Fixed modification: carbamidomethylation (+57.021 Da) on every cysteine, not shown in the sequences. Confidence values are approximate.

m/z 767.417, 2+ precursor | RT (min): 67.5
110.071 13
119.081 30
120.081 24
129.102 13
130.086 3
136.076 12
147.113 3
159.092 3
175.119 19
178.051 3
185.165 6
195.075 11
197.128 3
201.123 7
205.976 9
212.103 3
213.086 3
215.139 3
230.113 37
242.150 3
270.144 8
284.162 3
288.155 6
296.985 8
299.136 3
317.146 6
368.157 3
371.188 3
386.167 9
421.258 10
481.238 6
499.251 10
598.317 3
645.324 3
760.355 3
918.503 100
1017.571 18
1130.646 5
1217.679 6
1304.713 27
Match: TQSSLVPALTDFVR
Estimated probability: 99%
Alternative assignments: none
Molecular formula: C68H112N18O22 | Intensity explained: 70% | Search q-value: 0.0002
Peak assignments:
110.071 13 unknown
119.081 30 unknown
120.081 24 imm. F
129.102 13 unknown
130.086 3 unknown
136.076 12 unknown
147.113 3 unknown
159.092 3 unknown
175.119 19 y1+
178.051 3 unknown
185.165 6 unknown
195.075 11 unknown
197.128 3 VP internal
201.123 7 SL internal
205.976 9 unknown
212.103 3 b2-H2O+
213.086 3 b2-NH3+
215.139 3 LT internal
230.113 37 b2+
242.150 3 unknown
270.144 8 SSL-H2O internal
284.162 3 unknown
288.155 6 SSL internal
296.985 8 unknown
299.136 3 b3-H2O+
317.146 6 b3+
368.157 3 unknown
371.188 3 unknown
386.167 9 b4-H2O+
421.258 10 y3+
481.238 6 unknown
499.251 10 b5-H2O+
598.317 3 b6-H2O+
645.324 3 PALTDF internal
760.355 3 unknown
918.503 100 y8+
1017.571 18 y9+
1130.646 5 y10+
1217.679 6 y11+
1304.713 27 y12+

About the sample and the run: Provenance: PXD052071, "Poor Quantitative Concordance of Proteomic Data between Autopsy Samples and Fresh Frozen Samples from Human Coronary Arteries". Biological source: Homo sapiens. Sample details: material: left anterior descending coronary artery, distal segment. The enzyme used for digestion was trypsin. The spectra come from Q Exactive HF, and fragmentation was by HCD.